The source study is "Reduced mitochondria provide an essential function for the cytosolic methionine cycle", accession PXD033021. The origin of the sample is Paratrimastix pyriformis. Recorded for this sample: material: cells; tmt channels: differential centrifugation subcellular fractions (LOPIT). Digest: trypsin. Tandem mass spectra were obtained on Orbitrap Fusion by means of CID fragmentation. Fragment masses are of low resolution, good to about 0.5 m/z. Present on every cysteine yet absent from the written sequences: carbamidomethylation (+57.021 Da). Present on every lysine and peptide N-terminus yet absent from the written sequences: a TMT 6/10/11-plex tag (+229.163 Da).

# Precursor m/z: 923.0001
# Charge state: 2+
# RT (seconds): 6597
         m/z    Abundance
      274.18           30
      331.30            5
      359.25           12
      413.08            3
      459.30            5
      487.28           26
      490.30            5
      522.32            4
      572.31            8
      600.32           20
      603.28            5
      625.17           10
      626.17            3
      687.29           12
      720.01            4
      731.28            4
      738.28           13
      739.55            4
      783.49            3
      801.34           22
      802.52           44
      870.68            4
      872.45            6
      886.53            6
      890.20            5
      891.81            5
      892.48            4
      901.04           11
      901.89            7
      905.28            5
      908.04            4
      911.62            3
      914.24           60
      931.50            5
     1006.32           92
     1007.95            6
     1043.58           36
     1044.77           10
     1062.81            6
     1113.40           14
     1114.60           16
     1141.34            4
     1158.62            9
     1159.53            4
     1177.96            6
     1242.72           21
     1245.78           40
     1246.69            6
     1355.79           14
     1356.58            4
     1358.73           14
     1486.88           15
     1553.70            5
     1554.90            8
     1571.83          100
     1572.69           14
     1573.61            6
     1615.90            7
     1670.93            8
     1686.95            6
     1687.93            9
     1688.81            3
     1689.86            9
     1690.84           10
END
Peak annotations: 274.18 [y2] | 490.30 [y4] | 603.28 [y5] | 731.28 [y6] | 802.52 [y7] | 931.50 [y8] | 1158.62 [y10] | 1245.78 [y11] | 1358.73 [y12] | 1486.88 [y13] | 359.25 [b1] | 487.28 [b2] | 600.32 [b3] | 687.29 [b4] | 801.34 [b5] | 1043.58 [b7] | 1114.60 [b8] | 1242.72 [b9] | 1355.79 [b10] | 1571.83 [b12] | 1670.93 [b13] | 783.49 [b5-H2O] | 1553.70 [b12-H2O] | 1554.90 [b12-NH3] | 331.30 [a1] | 459.30 [a2] | 572.31 [a3] | 886.53 [a6] | 914.24 [parent-H2O++] | 1044.77 [b7 13C] | 1159.53 [y10 13C] | 1246.69 [y11 13C] | 1572.69 [b12 13C]
Possible sequences: {"EQISNLEAQITDVR": "99%"}
Share of listed intensity explained: 68%
Cleavages seen: 12 of 13
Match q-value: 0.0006
From protein: Keratin, type I cytoskeletal 9 (KRT9, P35527)
Neutral mass: 1843.986 Da
Termini: one end was not made by the enzyme
Order taken from the database: T11-D12